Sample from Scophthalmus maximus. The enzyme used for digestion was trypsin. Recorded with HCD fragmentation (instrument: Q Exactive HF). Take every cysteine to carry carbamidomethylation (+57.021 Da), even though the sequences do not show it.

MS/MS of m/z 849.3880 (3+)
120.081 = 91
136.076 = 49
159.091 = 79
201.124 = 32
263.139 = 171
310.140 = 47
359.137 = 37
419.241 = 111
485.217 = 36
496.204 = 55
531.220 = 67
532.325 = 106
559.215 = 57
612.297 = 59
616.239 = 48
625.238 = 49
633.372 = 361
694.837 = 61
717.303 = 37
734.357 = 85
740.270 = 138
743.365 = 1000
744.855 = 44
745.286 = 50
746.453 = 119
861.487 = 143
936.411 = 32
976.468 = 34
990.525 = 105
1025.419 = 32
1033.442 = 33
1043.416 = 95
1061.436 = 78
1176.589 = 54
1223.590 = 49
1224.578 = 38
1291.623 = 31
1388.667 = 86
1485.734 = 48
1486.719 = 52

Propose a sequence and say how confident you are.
{"AEDGWWGTGTPPDGEEDITIRPF": "99%"}

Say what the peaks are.
263.14 is y2, 419.24 is y3, 532.33 is y4, 633.37 is y5, 746.45 is y6, 861.49 is y7, 990.53 is y8, 1176.59 is y10, 1291.62 is y11, 1388.67 is y12, 694.84 is y12++, 1485.73 is y13, 743.37 is y13++, 559.22 is b5, 745.29 is b6, 1061.44 is b10, 734.36 is y13-H2O++, 1043.42 is b10-H2O, 531.22 is a5, 717.30 is a6, 1033.44 is a10, 310.14 is internal-PPD, 359.14 is internal-DGW, 496.20 is internal-PPDGE, 120.08 is imm. F, 159.09 is imm. W